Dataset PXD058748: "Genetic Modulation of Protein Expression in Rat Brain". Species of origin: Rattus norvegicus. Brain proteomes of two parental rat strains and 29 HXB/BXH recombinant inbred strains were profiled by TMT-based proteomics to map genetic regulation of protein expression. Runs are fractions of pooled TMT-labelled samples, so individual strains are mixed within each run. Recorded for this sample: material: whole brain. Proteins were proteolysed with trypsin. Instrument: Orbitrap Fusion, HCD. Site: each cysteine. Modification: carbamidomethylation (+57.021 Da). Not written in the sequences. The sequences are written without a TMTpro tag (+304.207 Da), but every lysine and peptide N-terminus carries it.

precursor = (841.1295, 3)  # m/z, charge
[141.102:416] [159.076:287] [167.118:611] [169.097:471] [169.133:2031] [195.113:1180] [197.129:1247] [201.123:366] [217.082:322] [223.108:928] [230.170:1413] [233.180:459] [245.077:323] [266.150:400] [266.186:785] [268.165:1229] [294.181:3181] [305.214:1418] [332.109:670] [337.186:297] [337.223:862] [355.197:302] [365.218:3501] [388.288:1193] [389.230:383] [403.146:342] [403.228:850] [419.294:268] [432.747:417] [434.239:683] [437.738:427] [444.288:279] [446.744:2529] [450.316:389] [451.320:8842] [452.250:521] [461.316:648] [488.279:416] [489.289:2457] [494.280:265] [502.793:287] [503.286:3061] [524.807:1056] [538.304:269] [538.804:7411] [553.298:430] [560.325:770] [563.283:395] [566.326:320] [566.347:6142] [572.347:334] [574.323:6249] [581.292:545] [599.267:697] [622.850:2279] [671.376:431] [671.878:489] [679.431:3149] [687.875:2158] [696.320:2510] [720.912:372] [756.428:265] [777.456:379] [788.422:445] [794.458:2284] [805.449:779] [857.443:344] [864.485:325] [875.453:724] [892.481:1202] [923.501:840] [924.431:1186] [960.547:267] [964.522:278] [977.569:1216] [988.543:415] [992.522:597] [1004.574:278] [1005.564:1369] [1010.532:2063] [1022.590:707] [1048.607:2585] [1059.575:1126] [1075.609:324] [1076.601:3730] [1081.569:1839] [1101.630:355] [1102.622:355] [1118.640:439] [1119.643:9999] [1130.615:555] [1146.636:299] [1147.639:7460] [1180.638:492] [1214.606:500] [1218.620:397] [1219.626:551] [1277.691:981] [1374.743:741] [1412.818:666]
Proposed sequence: RQSESIAAPPVASEDIDK
Confidence in the match: 99%
Modified residues: only the fixed ones
Mass error: -0.6 ppm
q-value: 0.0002
Species: Rattus norvegicus
Order not fixed by the main ion series: Q2-E4
Peaks accounted for:
- y1, 451.32
- y2, 566.35
- y3, 679.43
- y4, 794.46
- y5, 923.50
- y6, 1010.53
- y7, 1081.57
- y8, 1180.64
- y9, 1277.69
- y10, 1374.74
- y10++, 687.88
- b1, 461.32
- b4, 805.45
- b4++, 403.23
- b5, 892.48
- b5++, 446.74
- b6, 1005.56
- b6++, 503.29
- b7, 1076.60
- b7++, 538.80
- b8, 1147.64
- b8++, 574.32
- b9++, 622.85
- b10++, 671.38
- b11++, 720.91
- b12++, 756.43
- y6-H2O, 992.52
- b2-NH3, 572.35
- b4-NH3, 788.42
- b5-NH3, 875.45
- b5-H2O++, 437.74
- b6-NH3, 988.54
- b6-H2O++, 494.28
- b7-NH3, 1059.58
- b8-NH3, 1130.62
- a4, 777.46
- a5, 864.49
- a6, 977.57
- a7, 1048.61
- a8, 1119.64
- internal-AP-CO, 141.10
- internal-AS, 159.08
- internal-PP-CO, 167.12
- internal-AP, 169.10
- internal-PV-CO, 169.13
- internal-PP, 195.11
- internal-PV, 197.13
- internal-SI, 201.12
- internal-SE, 217.08
- internal-ED, 245.08
- internal-APP, 266.15
- internal-PVA, 268.17
- internal-PPV, 294.18
- internal-SED, 332.11
- internal-AAPP, 337.19
- internal-PVAS, 355.20
- internal-APPV, 365.22
- internal-ASED, 403.15
- internal-PPVAS, 452.25
- internal-PPVASE, 581.29
- internal-PVASED, 599.27
- cleaved tag, 305.21
- b10++ isotope, 671.88